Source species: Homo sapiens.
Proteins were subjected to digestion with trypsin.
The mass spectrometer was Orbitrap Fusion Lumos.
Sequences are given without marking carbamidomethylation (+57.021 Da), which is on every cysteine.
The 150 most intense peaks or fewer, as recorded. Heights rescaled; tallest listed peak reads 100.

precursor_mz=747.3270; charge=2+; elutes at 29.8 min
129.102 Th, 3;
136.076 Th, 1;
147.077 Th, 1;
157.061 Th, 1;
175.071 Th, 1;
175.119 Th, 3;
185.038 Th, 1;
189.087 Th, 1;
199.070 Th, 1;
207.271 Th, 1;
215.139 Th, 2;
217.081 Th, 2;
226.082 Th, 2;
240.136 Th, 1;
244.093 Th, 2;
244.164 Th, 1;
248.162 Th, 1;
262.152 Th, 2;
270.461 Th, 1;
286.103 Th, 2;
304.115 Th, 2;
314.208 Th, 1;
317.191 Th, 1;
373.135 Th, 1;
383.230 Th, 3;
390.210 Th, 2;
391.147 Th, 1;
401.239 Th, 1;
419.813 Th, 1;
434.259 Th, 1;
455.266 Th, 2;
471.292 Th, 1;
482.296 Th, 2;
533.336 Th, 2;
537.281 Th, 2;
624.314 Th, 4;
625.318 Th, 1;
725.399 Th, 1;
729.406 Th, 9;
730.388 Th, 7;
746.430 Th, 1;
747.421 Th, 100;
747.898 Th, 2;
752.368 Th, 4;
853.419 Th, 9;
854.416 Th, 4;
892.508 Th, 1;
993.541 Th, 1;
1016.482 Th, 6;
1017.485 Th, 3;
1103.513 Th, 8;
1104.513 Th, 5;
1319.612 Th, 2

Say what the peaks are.
175.119 is y1+, 262.152 is y2+, 390.210 is y3+, 537.281 is y4+, 624.314 is y5+, 752.368 is y6+, 853.419 is y7+, 1016.482 is y8+, 1103.513 is y9+, 175.071 is b2+, 391.147 is b4+, 157.061 is b2-H2O+, 244.093 is b3-H2O+, 373.135 is b4-H2O+, 147.077 is a2+, 189.087 is internal SE-CO, 199.070 is internal SE-H2O, 217.081 is internal SE, 286.103 is internal SSE-H2O, 304.115 is internal SSE, 136.076 is immonium Y, 625.318 is y5+ M+1, 854.416 is y7+ M+1, 1017.485 is y8+ M+1, 1104.513 is y9+ M+1

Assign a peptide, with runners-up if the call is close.
  SSSESYTQSFQSR, almost certain

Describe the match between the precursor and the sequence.
m/z calculated: 747.3288. Resulting error: -2.4 ppm.

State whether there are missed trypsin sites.
No missed cleavages.

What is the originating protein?
Phosphatidylinositol 4-kinase type 2-alpha (PI4K2A, Q9BTU6), residues 460 to 472.

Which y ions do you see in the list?
y1, y2, y3, y4, y5, y6, y7, y8 and y9.